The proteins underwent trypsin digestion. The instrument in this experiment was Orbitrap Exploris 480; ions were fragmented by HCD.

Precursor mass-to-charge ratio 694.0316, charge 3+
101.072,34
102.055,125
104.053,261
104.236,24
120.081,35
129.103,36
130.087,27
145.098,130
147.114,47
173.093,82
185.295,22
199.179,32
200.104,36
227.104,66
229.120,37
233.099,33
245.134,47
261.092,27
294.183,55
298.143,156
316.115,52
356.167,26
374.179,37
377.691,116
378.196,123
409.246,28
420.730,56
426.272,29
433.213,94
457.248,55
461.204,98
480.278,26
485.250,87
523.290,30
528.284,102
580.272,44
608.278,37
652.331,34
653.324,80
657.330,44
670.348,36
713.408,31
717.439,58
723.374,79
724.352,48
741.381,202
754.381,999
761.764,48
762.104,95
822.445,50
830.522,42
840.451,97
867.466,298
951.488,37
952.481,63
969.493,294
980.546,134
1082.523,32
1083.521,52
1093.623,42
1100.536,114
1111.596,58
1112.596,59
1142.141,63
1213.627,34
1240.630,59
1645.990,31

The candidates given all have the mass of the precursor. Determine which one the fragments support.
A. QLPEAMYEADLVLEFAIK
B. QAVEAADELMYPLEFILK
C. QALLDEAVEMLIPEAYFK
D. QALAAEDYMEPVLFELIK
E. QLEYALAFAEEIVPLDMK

Candidate C. Matched b and y ions by option: 1 for A, 2 for B, 19 for C, 2 for D and 1 for E.

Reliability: 0.99
Fragment assignments: a(1) 101.072, immonium E 102.055, immonium M 104.053, immonium F 120.081, y(1)-H2O 129.103, y(1)-NH3 130.087, y(1) 147.114, b(2) 200.104, int PE 227.104, int LD 229.120, int EM-CO 233.099, int ML 245.134, int EM 261.092, y(2) 294.183, int PEA 298.143, int DEA 316.115, int EML-H2O 356.167, int EML 374.179, y(6)²⁺ 377.691, b(4)-NH3 409.246, b(4) 426.272, y(3) 457.248, int PEAY 461.204, b(5)-H2O 523.290, y(4) 528.284, int PEAYF 608.278, b(6)-H2O 652.331, b(6)-NH3 653.324, y(5) 657.330, b(6) 670.348, b(7)-H2O 723.374, b(7)-NH3 724.352, b(7) 741.381, y(6) 754.381, b(8)-H2O 822.445, b(8) 840.451, y(7) 867.466, b(9)-H2O 951.488, b(9) 969.493, y(8) 980.546, b(10)-H2O 1082.523, b(10)-NH3 1083.521, b(10) 1100.536, y(9) 1111.596, y(9) 13C 1112.596, b(11) 1213.627, y(10) 1240.630